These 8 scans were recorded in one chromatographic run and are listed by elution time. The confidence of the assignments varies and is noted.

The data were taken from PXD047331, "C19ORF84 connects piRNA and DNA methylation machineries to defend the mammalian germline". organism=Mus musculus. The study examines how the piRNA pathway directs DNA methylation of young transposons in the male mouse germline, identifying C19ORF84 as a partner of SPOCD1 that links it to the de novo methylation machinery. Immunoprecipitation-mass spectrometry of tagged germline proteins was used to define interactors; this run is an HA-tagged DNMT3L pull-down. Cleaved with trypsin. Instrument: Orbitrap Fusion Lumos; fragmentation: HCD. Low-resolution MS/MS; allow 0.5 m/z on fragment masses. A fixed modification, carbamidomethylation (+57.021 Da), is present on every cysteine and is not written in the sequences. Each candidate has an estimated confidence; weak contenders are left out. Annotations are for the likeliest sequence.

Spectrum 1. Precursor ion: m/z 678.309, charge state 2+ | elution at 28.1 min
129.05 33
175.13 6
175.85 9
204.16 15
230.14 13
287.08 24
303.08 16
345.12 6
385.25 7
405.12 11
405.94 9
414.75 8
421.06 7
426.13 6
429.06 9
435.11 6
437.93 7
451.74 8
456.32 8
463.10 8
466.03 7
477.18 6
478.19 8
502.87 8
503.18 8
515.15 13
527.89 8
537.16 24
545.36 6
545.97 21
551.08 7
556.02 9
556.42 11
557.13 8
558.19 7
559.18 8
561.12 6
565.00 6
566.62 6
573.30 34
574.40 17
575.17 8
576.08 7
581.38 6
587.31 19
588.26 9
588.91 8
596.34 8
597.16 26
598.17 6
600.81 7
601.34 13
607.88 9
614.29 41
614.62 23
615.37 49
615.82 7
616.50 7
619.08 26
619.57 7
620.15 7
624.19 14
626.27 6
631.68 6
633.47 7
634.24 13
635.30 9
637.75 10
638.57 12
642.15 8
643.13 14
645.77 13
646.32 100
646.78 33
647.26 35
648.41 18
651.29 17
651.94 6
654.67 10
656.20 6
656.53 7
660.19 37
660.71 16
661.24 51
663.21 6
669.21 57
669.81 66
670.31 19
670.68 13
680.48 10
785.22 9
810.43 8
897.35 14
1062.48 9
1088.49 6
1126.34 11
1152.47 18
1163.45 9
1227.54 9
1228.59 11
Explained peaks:
- y1-H2O, 129.05
- y2, 204.16
- b2, 230.14
- a3, 303.08
- y5, 477.18
- y12(2+), 614.29
- y6, 624.19
- parent-H2O(2+), 669.21
- y8, 810.43
- y9, 897.35
- y11, 1126.34
- b11, 1152.47
- y12, 1227.54
Ranking:
1. KTTQSGQ[Deamidated]M[Oxidation]SGEGK (confidence 0.90)
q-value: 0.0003
From protein: Cleavage and polyadenylation specificity factor subunit 6 (Cpsf6, Q6NVF9)
Location: 173-185

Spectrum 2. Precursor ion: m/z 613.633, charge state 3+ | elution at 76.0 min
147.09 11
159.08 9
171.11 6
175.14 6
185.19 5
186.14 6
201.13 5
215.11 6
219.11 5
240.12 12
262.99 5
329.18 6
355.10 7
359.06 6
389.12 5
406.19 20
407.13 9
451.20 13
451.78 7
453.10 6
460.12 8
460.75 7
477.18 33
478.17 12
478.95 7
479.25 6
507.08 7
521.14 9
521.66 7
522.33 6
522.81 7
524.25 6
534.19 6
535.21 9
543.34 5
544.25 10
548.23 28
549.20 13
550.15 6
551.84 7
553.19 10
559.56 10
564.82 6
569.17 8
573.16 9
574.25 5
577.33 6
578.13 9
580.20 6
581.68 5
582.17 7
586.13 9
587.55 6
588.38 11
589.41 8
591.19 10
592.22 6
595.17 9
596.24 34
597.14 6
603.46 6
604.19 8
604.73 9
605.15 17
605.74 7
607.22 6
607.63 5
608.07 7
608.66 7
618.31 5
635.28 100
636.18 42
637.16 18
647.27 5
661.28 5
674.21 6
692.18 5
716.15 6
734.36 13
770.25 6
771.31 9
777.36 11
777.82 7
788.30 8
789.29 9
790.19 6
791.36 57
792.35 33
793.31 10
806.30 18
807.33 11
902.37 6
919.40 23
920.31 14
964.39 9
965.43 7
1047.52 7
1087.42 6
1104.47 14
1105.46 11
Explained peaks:
- y1, 175.14
- y2-NH3, 215.11
- b2-H2O, 240.12
- y4-NH3, 389.12
- y4, 406.19
- y10-H2O(2+), 451.20
- y5, 477.18
- y5 iso1, 478.17
- b10-H2O(2+), 544.25
- y6, 548.23
- y6 iso1, 549.20
- b10(2+), 553.19
- b5-H2O, 573.16
- b5, 591.19
- y7, 635.28
- y7 iso1, 636.18
- y8, 734.36
- b7-H2O, 789.29
- y9 or y16(2+), 791.36
- y10, 919.40
- b10-H2O, 1087.42
Ranking:
1. EKGEFTN[Deamidated]LQGVSAASSGR (confidence 0.60)
2. EKGEFTNLQ[Deamidated]GVSAASSGR (confidence 0.30)
Same sequence; the site is what is uncertain.
From protein: Tripartite motif-containing protein 3 (Trim3, Q9R1R2)
Location: 482-499

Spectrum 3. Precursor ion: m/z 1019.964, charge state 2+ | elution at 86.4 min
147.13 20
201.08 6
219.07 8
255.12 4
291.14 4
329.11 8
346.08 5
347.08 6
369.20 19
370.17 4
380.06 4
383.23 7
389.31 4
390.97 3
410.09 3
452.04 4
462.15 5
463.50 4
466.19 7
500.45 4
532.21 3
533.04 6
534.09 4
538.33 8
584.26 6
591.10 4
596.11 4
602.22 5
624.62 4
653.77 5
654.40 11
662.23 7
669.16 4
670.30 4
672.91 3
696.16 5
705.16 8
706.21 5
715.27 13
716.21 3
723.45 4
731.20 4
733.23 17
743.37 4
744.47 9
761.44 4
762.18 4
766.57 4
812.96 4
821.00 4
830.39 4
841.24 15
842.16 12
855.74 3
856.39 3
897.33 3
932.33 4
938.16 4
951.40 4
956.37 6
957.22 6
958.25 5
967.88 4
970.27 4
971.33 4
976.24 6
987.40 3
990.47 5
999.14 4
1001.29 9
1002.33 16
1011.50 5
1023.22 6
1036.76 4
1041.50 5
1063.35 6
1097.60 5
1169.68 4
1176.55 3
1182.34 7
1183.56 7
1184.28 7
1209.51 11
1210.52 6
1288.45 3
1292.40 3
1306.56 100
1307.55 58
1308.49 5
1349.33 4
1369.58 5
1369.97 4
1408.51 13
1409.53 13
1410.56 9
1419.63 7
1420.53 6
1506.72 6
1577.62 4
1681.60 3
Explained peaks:
- y1, 147.13
- b5, 462.15
- y5, 584.26
- b7-H2O, 602.22
- y12(2+), 653.77
- b8-H2O, 715.27
- b8, 733.23
- y6, 744.47
- b9, 830.39
- y7, 841.24
- y11, 1209.51
- y11 iso1, 1210.52
- y12-H2O, 1288.45
- y12, 1306.56
- y12 iso1, 1307.55
- y13, 1419.63
- y13 iso1, 1420.53
- y14, 1506.72
Ranking:
1. AAN[Deamidated]GM[Oxidation]ASLPPAAEPCPDQPK (confidence 0.95)
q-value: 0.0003
From protein: p21-activated protein kinase-interacting protein 1 (Pak1ip1, Q9DCE5)
Location: 306-325

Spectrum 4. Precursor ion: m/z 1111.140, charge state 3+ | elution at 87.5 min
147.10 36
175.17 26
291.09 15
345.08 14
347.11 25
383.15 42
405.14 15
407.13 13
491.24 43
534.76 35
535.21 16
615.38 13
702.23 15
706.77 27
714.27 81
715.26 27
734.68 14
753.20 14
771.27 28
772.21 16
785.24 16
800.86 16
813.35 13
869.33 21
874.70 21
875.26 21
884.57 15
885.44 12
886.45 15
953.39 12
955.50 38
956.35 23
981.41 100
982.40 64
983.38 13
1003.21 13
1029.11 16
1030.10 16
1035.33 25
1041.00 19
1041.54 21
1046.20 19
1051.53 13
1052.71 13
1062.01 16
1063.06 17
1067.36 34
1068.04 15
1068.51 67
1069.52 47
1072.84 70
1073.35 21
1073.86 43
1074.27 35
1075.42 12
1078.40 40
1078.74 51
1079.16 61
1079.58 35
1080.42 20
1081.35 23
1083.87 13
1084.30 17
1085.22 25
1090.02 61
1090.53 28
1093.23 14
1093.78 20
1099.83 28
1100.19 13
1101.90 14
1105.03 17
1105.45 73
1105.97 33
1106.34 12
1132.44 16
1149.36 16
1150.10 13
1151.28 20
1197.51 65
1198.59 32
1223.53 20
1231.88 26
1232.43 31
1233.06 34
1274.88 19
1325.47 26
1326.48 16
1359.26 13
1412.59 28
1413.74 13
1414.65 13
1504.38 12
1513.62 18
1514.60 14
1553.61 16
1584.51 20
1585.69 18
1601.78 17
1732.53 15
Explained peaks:
- y1, 175.17
- y7(2+), 407.13
- y9(2+), 491.24
- b5, 615.38
- b6, 702.23
- y13(2+), 706.77
- y6, 714.27
- y6 iso1, 715.26
- b7-H2O, 771.27
- b7-H2O iso1, 772.21
- y15(2+), 800.86
- y7, 813.35
- b8-NH3, 869.33
- y16(2+), 874.70
- y8, 884.57
- b8, 886.45
- y9, 981.41
- y9 iso1, 982.40
- y10-NH3, 1051.53
- b19(2+), 1068.04
- y10, 1068.51
- y10 iso1, 1069.52
- y20-H3PO4(2+), 1074.27
- parent-H3PO4(3+), 1078.74
- parent-H2O(3+), 1105.45
- b20(2+), 1132.44
- y11, 1197.51
- y11 iso1, 1198.59
- y22(2+), 1223.53
- y12, 1325.47
- y12 iso1, 1326.48
- y25(2+), 1359.26
- y13, 1412.59
- y13 iso1, 1413.74
- y14, 1513.62
- y14 iso1, 1514.60
- b14, 1584.51
- b14 iso1, 1585.69
Ranking:
1. IPQM[Oxidation]ESSPNSSS[Phospho]QDFSTSQESPAVSSHEVR (confidence 0.65)
2. IPQM[Oxidation]ESSPNSS[Phospho]SQDFSTSQESPAVSSHEVR (confidence 0.10)
3. IPQM[Oxidation]ESSPNSSSQDFS[Phospho]TSQESPAVSSHEVR (confidence 0.05)
4. IPQM[Oxidation]ESS[Phospho]PNSSSQDFSTSQESPAVSSHEVR (confidence 0.05)
Same sequence; the site is what is uncertain.
From protein: Ubiquitin carboxyl-terminal hydrolase 28 (Usp28, Q5I043)
Location: 709-738

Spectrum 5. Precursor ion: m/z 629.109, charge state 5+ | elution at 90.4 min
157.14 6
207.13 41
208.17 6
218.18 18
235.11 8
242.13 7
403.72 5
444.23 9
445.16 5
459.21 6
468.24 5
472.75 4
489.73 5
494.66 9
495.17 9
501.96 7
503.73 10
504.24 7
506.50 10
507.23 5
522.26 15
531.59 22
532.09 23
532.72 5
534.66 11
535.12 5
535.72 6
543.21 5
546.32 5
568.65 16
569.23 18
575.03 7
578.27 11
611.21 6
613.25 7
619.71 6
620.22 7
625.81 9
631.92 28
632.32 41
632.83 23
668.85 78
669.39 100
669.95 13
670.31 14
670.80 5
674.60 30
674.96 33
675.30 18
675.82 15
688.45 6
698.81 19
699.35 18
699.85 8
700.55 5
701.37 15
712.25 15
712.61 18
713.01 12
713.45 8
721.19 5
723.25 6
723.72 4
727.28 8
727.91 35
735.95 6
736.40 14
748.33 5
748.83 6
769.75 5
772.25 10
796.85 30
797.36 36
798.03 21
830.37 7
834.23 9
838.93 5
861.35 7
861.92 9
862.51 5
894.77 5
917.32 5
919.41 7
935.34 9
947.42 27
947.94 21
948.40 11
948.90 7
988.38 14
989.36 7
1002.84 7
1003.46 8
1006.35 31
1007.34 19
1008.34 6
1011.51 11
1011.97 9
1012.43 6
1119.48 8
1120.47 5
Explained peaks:
- a2, 207.13
- y2, 218.18
- b2, 235.11
- y4, 444.23
- b9(2+), 503.73
- a5, 578.27
- y17(3+), 632.32
- y18(3+), 674.96
- y19(3+), 712.61
- b6, 721.19
- y14(2+), 797.36
- b7, 834.23
- b8, 935.34
- y17(2+), 947.42
- b9-H2O, 988.38
- b9-H2O iso1, 989.36
- b9, 1006.35
- b9 iso1, 1007.34
- y18(2+), 1011.51
- b10, 1119.48
- b10 iso1, 1120.47
Ranking:
1. SFSM[Oxidation]HDLTAIQGDEPVGHRPYQTLPEAK picked at isotope +1 (confidence 0.95)
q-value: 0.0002
From protein: Receptor expression-enhancing protein 3 (Reep3, Q99KK1)
Location: 150-177

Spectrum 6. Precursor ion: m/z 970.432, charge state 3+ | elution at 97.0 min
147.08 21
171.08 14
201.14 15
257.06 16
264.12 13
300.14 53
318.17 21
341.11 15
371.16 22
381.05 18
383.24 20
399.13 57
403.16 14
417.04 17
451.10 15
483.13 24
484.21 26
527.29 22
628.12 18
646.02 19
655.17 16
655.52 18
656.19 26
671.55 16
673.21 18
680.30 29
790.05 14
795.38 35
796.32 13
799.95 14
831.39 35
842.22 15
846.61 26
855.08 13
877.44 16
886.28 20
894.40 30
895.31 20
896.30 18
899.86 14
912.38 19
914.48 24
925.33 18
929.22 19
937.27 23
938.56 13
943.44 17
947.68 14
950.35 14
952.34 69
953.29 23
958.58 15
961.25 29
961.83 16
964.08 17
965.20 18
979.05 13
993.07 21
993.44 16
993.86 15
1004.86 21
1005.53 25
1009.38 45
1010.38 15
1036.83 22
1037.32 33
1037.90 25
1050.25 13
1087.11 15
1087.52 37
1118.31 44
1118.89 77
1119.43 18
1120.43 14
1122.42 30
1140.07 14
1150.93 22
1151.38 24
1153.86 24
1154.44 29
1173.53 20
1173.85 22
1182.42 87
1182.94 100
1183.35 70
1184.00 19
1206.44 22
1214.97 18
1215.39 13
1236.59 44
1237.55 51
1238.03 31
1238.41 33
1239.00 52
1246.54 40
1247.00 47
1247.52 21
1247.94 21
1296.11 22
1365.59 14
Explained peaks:
- b3-H2O, 300.14
- b3, 318.17
- b4-H2O, 399.13
- b7, 673.21
- y5, 680.30
- y6, 795.38
- y6 iso1, 796.32
- y22(3+), 831.39
- y7, 894.40
- y7 iso1, 895.31
- b18(2+) or y16(2+), 950.35
- parent-H2O(3+), 964.08
- y17(2+) or b10-NH3, 993.44
- y8, 1009.38
- y18(2+), 1037.32
- y19(2+), 1118.89
- y9 or b11-NH3, 1122.42
- y20(2+), 1154.44
- y21(2+), 1182.94
- y11, 1236.59
- b23(2+), 1239.00
- y22(2+), 1247.00
- y23(2+), 1296.11
- y12, 1365.59
Ranking:
1. ESTVQGAYSSEEM[Oxidation]KEGGIDVDTFQER picked at isotope +1 (confidence 0.99)
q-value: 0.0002
From protein: General transcription factor IIE subunit 1 (Gtf2e1, Q9D0D5)
Location: 283-308

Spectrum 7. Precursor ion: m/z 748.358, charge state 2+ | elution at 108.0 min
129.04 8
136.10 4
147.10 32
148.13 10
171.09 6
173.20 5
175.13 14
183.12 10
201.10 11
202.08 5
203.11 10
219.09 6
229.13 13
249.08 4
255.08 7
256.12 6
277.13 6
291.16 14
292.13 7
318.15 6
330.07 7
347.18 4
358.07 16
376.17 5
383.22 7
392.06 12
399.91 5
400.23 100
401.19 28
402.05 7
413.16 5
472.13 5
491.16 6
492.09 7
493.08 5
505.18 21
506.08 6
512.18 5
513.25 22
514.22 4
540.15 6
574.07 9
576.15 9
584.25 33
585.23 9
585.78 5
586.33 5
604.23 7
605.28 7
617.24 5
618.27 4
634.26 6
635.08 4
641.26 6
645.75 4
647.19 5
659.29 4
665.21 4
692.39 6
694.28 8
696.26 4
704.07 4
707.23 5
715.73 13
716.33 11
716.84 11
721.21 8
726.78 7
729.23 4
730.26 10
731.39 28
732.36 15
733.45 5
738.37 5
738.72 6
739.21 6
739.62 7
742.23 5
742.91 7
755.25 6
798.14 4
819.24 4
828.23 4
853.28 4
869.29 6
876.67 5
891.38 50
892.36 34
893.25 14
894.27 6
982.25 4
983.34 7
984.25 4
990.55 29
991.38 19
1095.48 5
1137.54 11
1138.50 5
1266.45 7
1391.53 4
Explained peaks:
- y1, 175.13
- a2, 201.10
- b2, 229.13
- a3, 330.07
- b3, 358.07
- y3-NH3, 383.22
- y3, 400.23
- y3 iso1, 401.19
- b4, 505.18
- b4 iso1, 506.08
- y4, 513.25
- y4 iso1, 514.22
- a5, 576.15
- y5, 584.25
- y5 iso1, 585.23
- b5, 604.23
- y6, 731.39
- y6 iso1, 732.36
- y7, 891.38
- y7 iso1, 892.36
- y8, 990.55
- y8 iso1, 991.38
- b9, 1095.48
- y9, 1137.54
- y9 iso1, 1138.50
Ranking:
1. IDEM[Oxidation]VCFALPQR picked at isotope +1 (confidence 0.99)
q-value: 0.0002
From protein: ATPase family AAA domain-containing protein 3A (Atad3a, Q925I1)
Location: 466-477

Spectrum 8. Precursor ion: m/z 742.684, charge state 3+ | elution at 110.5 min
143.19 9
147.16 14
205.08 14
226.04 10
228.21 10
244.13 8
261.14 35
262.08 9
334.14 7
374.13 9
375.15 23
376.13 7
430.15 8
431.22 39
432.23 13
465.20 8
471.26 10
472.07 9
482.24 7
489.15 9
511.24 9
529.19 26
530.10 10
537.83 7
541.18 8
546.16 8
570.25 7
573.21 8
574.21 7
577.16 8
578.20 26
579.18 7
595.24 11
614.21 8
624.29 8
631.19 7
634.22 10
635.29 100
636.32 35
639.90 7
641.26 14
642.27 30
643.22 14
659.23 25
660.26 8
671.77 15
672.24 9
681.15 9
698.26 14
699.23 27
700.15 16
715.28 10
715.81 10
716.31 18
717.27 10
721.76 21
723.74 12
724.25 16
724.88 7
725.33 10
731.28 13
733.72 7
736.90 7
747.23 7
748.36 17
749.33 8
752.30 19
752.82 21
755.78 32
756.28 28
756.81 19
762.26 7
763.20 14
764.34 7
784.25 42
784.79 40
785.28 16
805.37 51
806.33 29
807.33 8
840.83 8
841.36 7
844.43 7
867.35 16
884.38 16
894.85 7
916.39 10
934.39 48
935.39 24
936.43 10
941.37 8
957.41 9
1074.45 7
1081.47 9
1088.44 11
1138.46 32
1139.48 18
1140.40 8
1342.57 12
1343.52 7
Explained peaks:
- y1, 147.16
- b3, 228.21
- y2, 261.14
- y3, 374.13
- b4, 375.15
- b4 iso1, 376.13
- y4, 431.22
- b11(2+), 471.26
- b6-NH3, 529.19
- b6-NH3 iso1, 530.10
- b6, 546.16
- y5, 578.20
- y5 iso1, 579.18
- y6, 635.29
- y6 iso1, 636.32
- b7-H2O, 641.26
- b7-NH3, 642.27
- b7, 659.23
- b7 iso1, 660.26
- y13(2+), 671.77
- b8-H2O or y14-H2O(2+), 698.26
- b8-NH3, 699.23
- b8-NH3 iso1, 700.15
- b8, 716.31
- b8 iso1, 717.27
- y7, 748.36
- y7 iso1, 749.33
- y15(2+), 755.78
- y16(2+), 784.25
- y8, 805.37
- y8 iso1, 806.33
- y17(2+), 840.83
- b10-NH3, 867.35
- b10, 884.38
- y9-H2O, 916.39
- y9, 934.39
- y9 iso1, 935.39
- b11, 941.37
- y13, 1342.57
- y13 iso1, 1343.52
Ranking:
1. GIGM[Oxidation]GNLGPAGM[Dioxidation]GMEGIGFGINK (confidence 0.50)
2. GIGM[Oxidation]GNLGPAGMGM[Dioxidation]EGIGFGINK (confidence 0.40)
Same sequence; the site is what is uncertain.
From protein: Heterogeneous nuclear ribonucleoprotein M (Hnrnpm, Q9D0E1)
Location: 322-344